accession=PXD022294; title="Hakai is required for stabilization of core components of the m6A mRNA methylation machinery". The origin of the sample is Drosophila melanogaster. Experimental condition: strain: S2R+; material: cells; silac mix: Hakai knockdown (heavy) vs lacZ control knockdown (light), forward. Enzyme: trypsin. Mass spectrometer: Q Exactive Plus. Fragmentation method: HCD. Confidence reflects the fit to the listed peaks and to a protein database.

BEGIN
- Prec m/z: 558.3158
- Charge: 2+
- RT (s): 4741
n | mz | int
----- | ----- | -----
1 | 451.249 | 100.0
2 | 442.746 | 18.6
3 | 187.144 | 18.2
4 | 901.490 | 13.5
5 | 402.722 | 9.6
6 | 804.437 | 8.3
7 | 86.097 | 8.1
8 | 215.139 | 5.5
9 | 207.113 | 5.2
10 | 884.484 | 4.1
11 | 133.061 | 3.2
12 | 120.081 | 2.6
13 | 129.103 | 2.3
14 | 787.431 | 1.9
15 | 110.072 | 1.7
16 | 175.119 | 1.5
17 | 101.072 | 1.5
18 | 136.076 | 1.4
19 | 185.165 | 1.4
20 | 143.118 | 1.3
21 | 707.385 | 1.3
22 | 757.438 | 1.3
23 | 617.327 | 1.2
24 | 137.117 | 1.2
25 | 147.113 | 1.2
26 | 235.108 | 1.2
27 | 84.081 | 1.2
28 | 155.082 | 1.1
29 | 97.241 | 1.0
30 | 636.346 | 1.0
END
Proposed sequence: TIPPANFISR [99%]
Modified residues: none; Molecular formula: C51H82N14O14; Precursor error: +3.2 ppm; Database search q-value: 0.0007; Protein: dolichyl-diphosphooligosaccharide--protein glycotransferase (Stt3B, Q7KN63); Location: 764-773; Species: Drosophila melanogaster; Measured neutral mass: 1114.617 Da
What each peak is: 451.249 = y8++; 187.144 = a2+; 901.490 = y8+; 402.722 = y7++; 804.437 = y7+; 86.097 = immonium L/I; 215.139 = b2+; 120.081 = immonium F; 175.119 = y1+; 707.385 = y6+; 636.346 = y5+